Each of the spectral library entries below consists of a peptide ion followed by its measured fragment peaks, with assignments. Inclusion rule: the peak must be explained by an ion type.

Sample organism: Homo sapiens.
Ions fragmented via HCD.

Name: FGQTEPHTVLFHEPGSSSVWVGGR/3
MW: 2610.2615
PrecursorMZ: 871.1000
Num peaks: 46
110.072 17 immonium H
120.081 10 immonium F
175.120 3 y1
205.098 3 b2
235.121 6 PH internal
239.115 3 HT internal
267.110 6 HE internal
285.136 3 FH internal
289.163 7 y3
333.157 8 b3
388.233 3 y4
414.179 4 FHE internal
416.190 4 b4-H2O
434.206 3 b4
544.780 15 y11++
545.232 4 b5-H2O
563.249 5 b5
574.313 11 y5
673.381 3 y6
697.852 11 b12++
753.369 4 b13-H2O++
753.858 5 b13-NH3++
760.412 5 y7
762.369 18 b13++
822.070 5 y23+++
847.447 5 y8
865.090 3 precursor-H2O+++
898.408 2 b8
907.968 3 y17++
934.478 4 y9
976.499 4 y18++
979.465 3 b9-H2O
991.499 11 y10
997.470 4 b9
1016.027 4 y19-H2O++
1025.023 30 y19++
1070.543 2 y11-H2O
1071.538 3 y11-H2O isotope
1088.553 100 y11
1110.565 7 b10
1140.066 7 y21++
1217.601 13 y12
1257.631 14 b11
1354.660 7 y13
1394.679 3 b12
1523.733 4 b13
ID confidence: 99%

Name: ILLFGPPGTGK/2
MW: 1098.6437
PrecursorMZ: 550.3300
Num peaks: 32
120.081 31 immonium F
127.087 4 GP-CO internal
129.102 12 y1-H2O
130.087 2 y1-NH3
147.113 5 y1
155.082 5 GP internal
199.181 89 a2
221.128 2 y5-H2O++
227.175 100 b2
233.165 21 LF-CO internal
261.159 11 LF internal
305.184 2 y3
309.156 2 GPPG internal
318.181 6 LFG internal
340.260 15 b3
362.203 2 y4
374.241 2 LLF internal
380.703 2 y8++
410.206 7 PPGTG internal
431.266 2 LLFG internal
437.246 2 y9++
441.247 4 y5-H2O
459.257 19 y5
538.301 8 y6-H2O
556.309 65 y6
595.322 8 y7-H2O
613.330 100 y7
742.386 4 y8-H2O
760.398 87 y8
855.468 2 y9-H2O
873.482 69 y9
986.569 12 y10
ID confidence: 99%